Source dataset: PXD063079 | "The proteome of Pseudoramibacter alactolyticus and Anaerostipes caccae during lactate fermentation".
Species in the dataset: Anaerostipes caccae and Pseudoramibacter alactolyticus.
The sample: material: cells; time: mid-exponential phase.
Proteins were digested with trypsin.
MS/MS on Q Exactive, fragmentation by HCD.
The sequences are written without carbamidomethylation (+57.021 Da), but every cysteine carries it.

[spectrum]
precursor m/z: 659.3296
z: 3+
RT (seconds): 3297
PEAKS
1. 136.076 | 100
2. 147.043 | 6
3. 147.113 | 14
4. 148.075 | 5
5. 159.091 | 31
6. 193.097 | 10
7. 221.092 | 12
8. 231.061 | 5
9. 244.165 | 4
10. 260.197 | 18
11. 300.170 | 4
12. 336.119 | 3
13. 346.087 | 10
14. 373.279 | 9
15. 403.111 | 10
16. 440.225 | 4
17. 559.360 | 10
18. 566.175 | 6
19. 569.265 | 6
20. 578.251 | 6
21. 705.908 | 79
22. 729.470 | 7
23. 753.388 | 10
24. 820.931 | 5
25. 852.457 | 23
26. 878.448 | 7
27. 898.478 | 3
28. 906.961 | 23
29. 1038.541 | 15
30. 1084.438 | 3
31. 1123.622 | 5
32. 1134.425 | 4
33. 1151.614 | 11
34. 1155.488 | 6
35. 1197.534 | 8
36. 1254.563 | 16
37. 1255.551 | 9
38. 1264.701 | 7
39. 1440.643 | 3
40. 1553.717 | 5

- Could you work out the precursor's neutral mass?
  1974.967 Da; that is (m/z − 1.00728) times 3.

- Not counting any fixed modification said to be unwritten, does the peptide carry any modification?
  Yes. Modification list: deamidation on N3.

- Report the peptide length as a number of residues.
  The peptide is 17 residues long.

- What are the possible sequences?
  YGN[Deamidated]DDPRADEIAVWLLK
Chance of being right: 99%

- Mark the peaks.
  imm(Y) at 136.076; y1 at 147.113; imm(W) at 159.091; a2 at 193.097; b2 at 221.092; int. N[Deamidated]D at 231.061; y2 at 260.197; int. WL at 300.170; b3 at 336.119; int. N[Deamidated]DD at 346.087; y3 at 373.279; int. GN[Deamidated]DD at 403.111; int. DPRA at 440.225; y4 at 559.360; b5 at 566.175; int. PRADE at 569.265; y12++ at 705.908; y6 at 729.470; y14++ at 820.931; y15++ at 878.448; y16++ at 906.961; b10 at 1134.425

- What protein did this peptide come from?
  Formate acetyltransferase (pflB, E6MHQ6, Pseudoramibacter alactolyticus), residues 558 to 574.

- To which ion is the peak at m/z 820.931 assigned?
  m/z 820.931 is labelled y14++, which refers to the last 14 residues (DDPRADEIAVWLLK), charge 2+.

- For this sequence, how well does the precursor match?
  The error is -0.9 ppm relative to the theoretical m/z of 659.3302.